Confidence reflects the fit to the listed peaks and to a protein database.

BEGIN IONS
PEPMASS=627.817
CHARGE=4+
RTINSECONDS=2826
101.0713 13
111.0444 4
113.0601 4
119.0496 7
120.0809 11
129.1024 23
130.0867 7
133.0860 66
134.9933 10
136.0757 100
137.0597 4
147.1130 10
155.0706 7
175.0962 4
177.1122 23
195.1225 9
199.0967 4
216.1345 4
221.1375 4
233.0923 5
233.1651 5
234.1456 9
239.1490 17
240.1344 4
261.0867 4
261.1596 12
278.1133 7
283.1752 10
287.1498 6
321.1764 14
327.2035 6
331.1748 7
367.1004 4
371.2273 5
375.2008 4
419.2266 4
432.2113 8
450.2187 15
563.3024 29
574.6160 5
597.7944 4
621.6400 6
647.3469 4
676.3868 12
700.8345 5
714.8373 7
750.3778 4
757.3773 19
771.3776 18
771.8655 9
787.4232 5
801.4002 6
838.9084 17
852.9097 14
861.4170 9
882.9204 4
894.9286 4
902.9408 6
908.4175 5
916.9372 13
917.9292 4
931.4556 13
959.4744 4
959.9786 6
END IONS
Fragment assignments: no assignments
Call: not identified

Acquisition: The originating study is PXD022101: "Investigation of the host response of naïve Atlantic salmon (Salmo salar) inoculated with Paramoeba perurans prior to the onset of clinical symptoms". In terms of species, the sample is from Salmo salar. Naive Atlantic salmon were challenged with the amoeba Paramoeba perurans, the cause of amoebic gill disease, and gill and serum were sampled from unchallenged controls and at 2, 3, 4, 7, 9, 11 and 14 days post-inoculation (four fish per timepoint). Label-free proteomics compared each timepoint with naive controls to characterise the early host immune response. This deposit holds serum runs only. Sample details: material: blood serum. The digest was prepared with trypsin. Spectra were acquired by HCD fragmentation; the instrument was Q Exactive.